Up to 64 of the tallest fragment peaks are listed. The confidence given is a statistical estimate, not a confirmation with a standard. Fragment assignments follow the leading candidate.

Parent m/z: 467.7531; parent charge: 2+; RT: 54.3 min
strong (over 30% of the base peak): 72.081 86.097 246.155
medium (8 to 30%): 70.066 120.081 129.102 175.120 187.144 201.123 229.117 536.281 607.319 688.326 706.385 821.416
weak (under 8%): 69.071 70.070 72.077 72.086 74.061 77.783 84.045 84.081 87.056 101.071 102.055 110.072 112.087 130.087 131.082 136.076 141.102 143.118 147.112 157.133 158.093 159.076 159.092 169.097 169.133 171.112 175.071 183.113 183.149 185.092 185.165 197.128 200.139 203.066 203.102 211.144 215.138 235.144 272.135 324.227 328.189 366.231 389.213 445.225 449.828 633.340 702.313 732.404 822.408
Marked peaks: 175.120 (y1 +R) | 389.213 (y3 +VD) | 536.281 (y4 +F) | 607.319 (y5 +A) | 706.385 (y6 +V) | 821.416 (y7 +D) | 229.117 (b2 +ID) | 328.189 (b3 +V) | 158.093 (y1-17) | 272.135 (y2-18) | 201.123 (a2) | 143.118 (int(VA-28)) | 171.112 (int(VA)) | 72.081 (immonium V) | 86.097 (immonium L/I) | 112.087 (immonium R-17) | 120.081 (immonium F)
Match: IDVAFVDR (prob. 99%)
Modifications: none
Calculated mass: 933.4920 Da
Mass error: -0.4 ppm
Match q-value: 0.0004
Protein: Pachytene checkpoint protein 2 homolog (TRIP13, Q15645)
Location: 305-312
Measured neutral mass: 933.492 Da
Stretches of unproven order: V6-D7

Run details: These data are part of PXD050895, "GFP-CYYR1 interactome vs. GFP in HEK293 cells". The specimen is from Homo sapiens. The sample: strain: HEK293; material: cell lysate; extract: GFP-Trap affinity pull-down. Digested with trypsin. MS/MS on Q Exactive HF-X, fragmentation by HCD.